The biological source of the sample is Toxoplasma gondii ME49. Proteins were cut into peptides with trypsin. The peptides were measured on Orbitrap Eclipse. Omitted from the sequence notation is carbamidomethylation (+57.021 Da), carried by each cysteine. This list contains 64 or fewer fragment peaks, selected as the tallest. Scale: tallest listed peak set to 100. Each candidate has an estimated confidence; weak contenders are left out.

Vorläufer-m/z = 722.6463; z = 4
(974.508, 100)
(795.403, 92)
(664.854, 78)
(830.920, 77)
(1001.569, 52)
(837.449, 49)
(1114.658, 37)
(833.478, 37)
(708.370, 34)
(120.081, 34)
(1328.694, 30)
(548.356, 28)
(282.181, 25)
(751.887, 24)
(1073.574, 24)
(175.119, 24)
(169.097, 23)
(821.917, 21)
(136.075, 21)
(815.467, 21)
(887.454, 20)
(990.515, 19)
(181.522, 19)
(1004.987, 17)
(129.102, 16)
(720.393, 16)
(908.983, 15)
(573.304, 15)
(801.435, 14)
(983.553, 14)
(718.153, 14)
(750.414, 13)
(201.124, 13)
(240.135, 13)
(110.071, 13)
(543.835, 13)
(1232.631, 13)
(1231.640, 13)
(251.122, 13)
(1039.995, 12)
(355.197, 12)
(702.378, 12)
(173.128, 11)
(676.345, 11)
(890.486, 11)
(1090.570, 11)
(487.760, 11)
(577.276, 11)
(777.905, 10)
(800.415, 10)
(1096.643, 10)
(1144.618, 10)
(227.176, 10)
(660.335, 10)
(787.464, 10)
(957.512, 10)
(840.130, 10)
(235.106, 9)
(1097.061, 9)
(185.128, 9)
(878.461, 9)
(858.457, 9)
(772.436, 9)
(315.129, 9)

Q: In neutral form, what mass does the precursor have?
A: Neutral mass: 2886.556 Da; formula: (m/z − 1.00728) × 4.

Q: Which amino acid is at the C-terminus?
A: R = arginine.

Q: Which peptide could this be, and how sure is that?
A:
1) EKYVSLLPALLASSSPSAVHSSDFLLR [99%]

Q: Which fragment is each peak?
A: 110.071 imm(H), 120.081 imm(F), 136.075 imm(Y), 169.097 PA internal, 173.128 SL-CO internal, 175.119 y1+, 185.128 AL internal, 201.124 SL internal, 227.176 LL internal, 240.135 b2-H2O+, 282.181 LPA internal, 355.197 PSAV internal, 487.760 y8++, 548.356 y4+, 664.854 y12++, 702.378 b6-H2O+, 708.370 y13++, 718.153 parent-H2O++++, 720.393 b6+, 750.414 y6+, 751.887 y14++, 795.403 y15++, 815.467 b7-H2O+, 821.917 y16-H2O++, 830.920 y16++, 833.478 b7+, 837.449 y7+, 878.461 y17-H2O++, 887.454 y17++, 974.508 y8+, 983.553 b9-H2O+, 1001.569 b9+, 1073.574 y9+, 1096.643 b10-H2O+, 1114.658 b10+, 1144.618 y10+, 1231.640 y11+, 1328.694 y12+

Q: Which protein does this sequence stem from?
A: ubiquitinyl hydrolase 1 (TGME49_213870, S8GRR9), residues 475 to 501.

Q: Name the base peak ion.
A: That's y8+ at m/z 974.508, in other words the last 8 residues (HSSDFLLR), charge 1+.

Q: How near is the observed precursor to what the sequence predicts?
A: +2.4 ppm, based on a calculated m/z of 722.6446.

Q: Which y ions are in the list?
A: y1, y4, y6, y7, y8, y9, y10, y11, y12, y13, y14, y15, y16 and y17.